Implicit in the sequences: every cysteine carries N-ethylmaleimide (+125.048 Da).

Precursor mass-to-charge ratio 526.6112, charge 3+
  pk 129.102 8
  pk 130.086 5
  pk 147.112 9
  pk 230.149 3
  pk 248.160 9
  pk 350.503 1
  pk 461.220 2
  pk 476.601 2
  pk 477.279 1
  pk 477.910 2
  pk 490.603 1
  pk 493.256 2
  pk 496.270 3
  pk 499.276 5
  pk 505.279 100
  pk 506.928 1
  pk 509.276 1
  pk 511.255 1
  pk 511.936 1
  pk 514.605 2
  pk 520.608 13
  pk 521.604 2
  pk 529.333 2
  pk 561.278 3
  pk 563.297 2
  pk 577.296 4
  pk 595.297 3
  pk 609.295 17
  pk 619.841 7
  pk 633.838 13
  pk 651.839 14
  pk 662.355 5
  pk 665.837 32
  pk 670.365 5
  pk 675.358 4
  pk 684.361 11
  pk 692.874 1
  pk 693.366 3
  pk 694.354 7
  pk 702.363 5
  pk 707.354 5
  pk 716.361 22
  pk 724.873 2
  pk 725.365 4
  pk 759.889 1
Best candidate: RQFEM(ox)GRQPALTK, very strong, 99%
Modified residues: oxidation on M5
Monoisotopic mass: 1576.8144 Da
Precursor mass error: -1.7 ppm
Intensity explained: 68%
Cleavages seen: 6 of 12
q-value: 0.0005
Measured neutral mass: 1576.812 Da
Residues the ladder does not order: R1-E4, M5-R7, P9-A10
Peak labels:
mz,ion
147.112,y1
248.160,y2
529.333,y5
509.276,y9^2
561.278,b4
461.220,b7^2
609.295,b10^2
665.837,b11^2
716.361,b12^2
129.102,y1-H2O
130.086,y1-NH3
230.149,y2-H2O
477.279,y9-CH4SO^2
702.363,y12-H2O^2
707.354,b12-H2O^2
505.279,prec-CH4SO^3
520.608,prec-H2O^3

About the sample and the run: The study's record names Yarrowia lipolytica and Rhodotorula toruloides. The digestion used trypsin. Fragmentation was done with HCD.